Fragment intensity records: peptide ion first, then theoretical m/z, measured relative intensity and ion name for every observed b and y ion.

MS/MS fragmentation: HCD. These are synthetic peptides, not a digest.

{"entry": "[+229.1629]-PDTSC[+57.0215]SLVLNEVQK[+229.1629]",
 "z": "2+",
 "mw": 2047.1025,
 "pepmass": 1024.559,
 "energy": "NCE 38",
 "mz": [376.276,442.250,504.334,543.298,603.403,630.330,732.445,790.360,846.488,877.392,959.572,990.476,1058.641,1089.545,1171.725,1202.629,1258.757,1316.672,1445.714,1544.783,1606.867],
 "intensity": [709,999,579,200,330,150,130,160,240,390,270,480,100,400,30,130,40,80,100,40,20],
 "assignment": ["y1","b2","y2","b3","y3","b4","y4","b5","y5","b6","y6","b7","y7","b8","y8","b9","y9","b10","b11","b12","y12"]}

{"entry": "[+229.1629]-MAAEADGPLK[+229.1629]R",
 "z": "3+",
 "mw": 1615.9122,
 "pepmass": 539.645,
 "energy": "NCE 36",
 "mz": [175.119,361.211,371.760,400.271,432.248,493.303,503.285,593.343,628.862,632.328,703.365,721.908,799.535,818.392,875.413,914.562,985.599,1114.642],
 "intensity": [60,50,10,999,50,60,70,20,80,130,50,70,30,490,50,10,10,10],
 "assignment": ["y1","b1","y4(2+)","y5(2+)","b2","y7(2+)","b3","y9(2+)","y10(2+)","b4","b5","b10(2+)","y5","b6","b7","y6","y7","y8"]}

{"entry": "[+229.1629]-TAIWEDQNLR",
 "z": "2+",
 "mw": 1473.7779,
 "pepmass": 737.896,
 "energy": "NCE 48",
 "mz": [175.119,288.203,331.218,402.255,515.339,530.305,645.331,701.418,774.374,830.461,945.488,960.453,1073.537,1144.575],
 "intensity": [679,150,609,999,539,370,60,130,30,40,70,30,20,10],
 "assignment": ["y1","y2","b1","b2","b3","y4","y5","b4","y6","b5","b6","y7","y8","y9"]}

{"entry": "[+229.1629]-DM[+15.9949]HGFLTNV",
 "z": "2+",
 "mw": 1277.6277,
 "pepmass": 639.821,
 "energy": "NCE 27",
 "mz": [232.129,333.177,343.660,345.197,417.194,446.261,473.736,524.260,581.282,629.291,650.351,686.313,833.381,934.445,946.465,1047.513],
 "intensity": [270,310,170,140,759,110,949,629,999,260,40,100,300,30,360,60],
 "assignment": ["y2","y3","b4(2+)","b1","b5(2+)","y4","b6(2+)","b7(2+)","b8(2+)","b3","y6","b4","b5","y8","b6","b7"]}

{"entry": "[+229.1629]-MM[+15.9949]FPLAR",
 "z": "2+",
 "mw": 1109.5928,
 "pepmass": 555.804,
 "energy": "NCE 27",
 "mz": [175.119,246.156,361.211,456.293,508.246,603.361,655.315,750.397,865.451,936.488],
 "intensity": [999,50,230,130,130,150,290,90,240,310],
 "assignment": ["y1","y2","b1","y4","b2","y5","b3","y6","b5","b6"]}